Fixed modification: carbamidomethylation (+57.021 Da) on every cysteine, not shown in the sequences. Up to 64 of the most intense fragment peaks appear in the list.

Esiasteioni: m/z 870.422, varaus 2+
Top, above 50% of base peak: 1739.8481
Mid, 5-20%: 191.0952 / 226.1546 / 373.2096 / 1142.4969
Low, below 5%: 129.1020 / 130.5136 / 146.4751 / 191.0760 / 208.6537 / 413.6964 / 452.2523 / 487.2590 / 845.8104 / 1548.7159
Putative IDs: {"GSTGPDGHYQAAPKPEK": "60%"}
Precursor neutral mass: 1738.829 Da
Peak annotations: 373.21 y3 | 1142.50 b12 | 129.10 y1-H2O

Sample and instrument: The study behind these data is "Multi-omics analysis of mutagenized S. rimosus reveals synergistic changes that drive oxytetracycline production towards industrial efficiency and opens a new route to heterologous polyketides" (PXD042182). The sample under study is from Streptomyces rimosus subsp. rimosus. Experimental condition: material: cells. The digestion used trypsin. Tandem mass spectra were obtained on Q Exactive HF. Where isotope peaks gave a fragment's charge, it was converted to its singly charged m/z.